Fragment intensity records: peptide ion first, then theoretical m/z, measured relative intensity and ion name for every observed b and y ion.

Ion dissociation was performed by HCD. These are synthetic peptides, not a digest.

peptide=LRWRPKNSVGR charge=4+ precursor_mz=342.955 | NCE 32
175.119/1200 (y1)
232.140/10000 (y2)
270.192/500 (b2)
306.690/1000 (b4^2)
317.859/400 (b7^3)
331.209/2000 (y3)
346.870/200 (b8^3)
355.216/500 (b5^2)
418.241/2100 (y4)
419.264/2100 (b6^2)
456.272/100 (b3)
457.270/300 (y8^2)
476.285/1500 (b7^2)
519.801/400 (b8^2)
532.284/200 (y5)
612.373/100 (b4)
709.426/200 (b5)

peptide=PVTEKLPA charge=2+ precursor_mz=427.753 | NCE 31
187.108/10000 (y2)
197.128/2300 (b2)
298.176/900 (b3)
300.192/800 (y3)
427.219/1200 (b4)
555.314/800 (b5)
658.377/600 (y6)
668.398/1300 (b6)

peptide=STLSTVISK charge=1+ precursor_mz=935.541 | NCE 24
234.145/723 (y2)
302.171/361 (b3)
347.229/6265 (y3)
389.203/602 (b4)
446.297/3252 (y4)
490.251/1566 (b5)
547.345/2169 (y5)
589.319/10000 (b6)
634.377/2651 (y6)
702.403/6143 (b7)
747.461/1205 (y7)
789.435/2410 (b8)

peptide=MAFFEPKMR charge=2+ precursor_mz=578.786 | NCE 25
175.119/10000 (y1)
203.085/2200 (b2)
350.153/1300 (b3)
404.213/400 (y6^2)
477.747/5601 (y7^2)
497.222/300 (b4)
513.266/2700 (y8^2)
531.307/3000 (y4)
626.264/400 (b5)
660.350/1801 (y5)
807.418/3101 (y6)
954.487/2200 (y7)
1025.524/900 (y8)

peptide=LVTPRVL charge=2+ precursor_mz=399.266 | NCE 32
132.102/300 (y1)
213.160/2000 (b2)
242.666/700 (y4^2)
293.190/100 (y5^2)
314.207/100 (b3)
333.719/400 (b6^2)
387.271/600 (y3)
484.324/5098 (y4)
567.361/300 (b5)
585.372/10000 (y5)
666.430/1000 (b6)
684.440/2400 (y6)

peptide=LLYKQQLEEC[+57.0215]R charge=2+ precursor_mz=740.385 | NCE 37
175.119/1700 (y1)
227.175/4800 (b2)
335.150/4199 (y2)
390.239/300 (b3)
464.192/2700 (y3)
518.334/100 (b4)
545.769/2300 (y8^2)
593.235/2800 (y4)
627.301/700 (y9^2)
646.392/800 (b5)
683.843/200 (y10^2)
706.319/4399 (y5)
774.451/200 (b6)
834.377/5898 (y6)
962.436/10000 (y7)
1090.531/4399 (y8)
1253.594/3601 (y9)
1366.678/300 (y10)

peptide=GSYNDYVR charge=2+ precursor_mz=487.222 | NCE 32
145.061/900 (b2)
175.119/3899 (y1)
274.187/1500 (y2)
415.196/200 (y6^2)
437.251/4099 (y3)
552.278/4700 (y4)
666.321/10000 (y5)
829.384/3301 (y6)

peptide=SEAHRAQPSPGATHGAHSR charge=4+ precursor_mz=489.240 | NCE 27
175.119/417 (y1)
217.082/4167 (b2)
326.662/833 (b6^2)
332.667/1666 (y6^2)
390.691/5835 (b7^2)
392.195/417 (y12^3)
399.210/833 (y3)
470.247/833 (y4)
476.564/833 (b14^3)
482.733/2084 (b9^2)
495.571/1666 (b15^3)
495.747/10000 (y10^2)
510.594/1666 (y15^3)
527.268/4167 (y5)
539.263/2084 (y11^2)
556.280/5000 (y16^3)
579.960/10000 (y17^3)
587.789/4583 (y12^2)
595.289/1250 (b12^2)
622.974/1666 (y18^3)
645.813/1250 (b13^2)
664.327/1250 (y6)
780.375/1666 (b7)

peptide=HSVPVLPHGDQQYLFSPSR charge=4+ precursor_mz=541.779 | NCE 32
175.119/600 (y1)
180.106/300 (y3^2)
211.113/200 (b4^2)
223.622/100 (y4^2)
225.098/1700 (b2)
262.151/200 (y2)
317.190/200 (b6^2)
324.167/2100 (b3)
359.204/1899 (y3)
389.868/200 (b11^3)
421.219/100 (b4)
432.555/200 (b12^3)
434.245/100 (b8^2)
446.236/3301 (y4)
520.288/1600 (b5)
563.288/100 (y9^2)
584.299/2100 (b11^2)
593.304/10000 (y5)
633.372/700 (b6)
648.328/5898 (b12^2)
706.388/3000 (y6)
729.860/1600 (b13^2)
786.402/200 (b14^2)
867.484/200 (b8)
869.452/600 (y7)

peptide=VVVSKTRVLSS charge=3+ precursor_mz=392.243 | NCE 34
106.050/2700 (y1)
193.082/2200 (y2)
199.144/4099 (b2)
385.748/700 (b7^2)
395.743/1300 (y7^2)
439.259/2600 (y8^2)
488.793/1000 (y9^2)
538.327/1000 (y10^2)
561.336/800 (y5)
662.383/6802 (y6)
790.478/3501 (y7)
877.510/10000 (y8)

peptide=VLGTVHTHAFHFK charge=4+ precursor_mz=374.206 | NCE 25
147.113/1000 (y1)
213.160/1200 (b2)
294.181/1700 (y2)
325.176/600 (y5^2)
342.175/200 (y8^3)
375.198/1400 (y9^3)
393.706/500 (y6^2)
408.881/1300 (y10^3)
427.888/5498 (y11^3)
431.240/1200 (y3)
444.230/1500 (y7^2)
465.582/1200 (y12^3)
512.759/5000 (y8^2)
562.293/3701 (y9^2)
578.309/1400 (y4)
612.817/2200 (y10^2)
641.328/10000 (y11^2)
649.346/1801 (y5)
786.405/1400 (y6)
887.452/1600 (y7)
1024.511/200 (y8)

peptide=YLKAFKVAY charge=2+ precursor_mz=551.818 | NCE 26
182.081/3401 (y1)
253.118/3401 (y2)
277.155/3401 (b2)
352.187/800 (y3)
413.745/10000 (y7^2)
425.763/900 (b7^2)
461.281/4299 (b8^2)
470.287/3601 (y8^2)
476.287/1500 (b4)
480.282/900 (y4)
623.355/900 (b5)
627.350/2300 (y5)
698.387/6099 (y6)
751.450/1100 (b6)
826.482/9199 (y7)
850.519/3401 (b7)
921.556/1500 (b8)
939.566/800 (y8)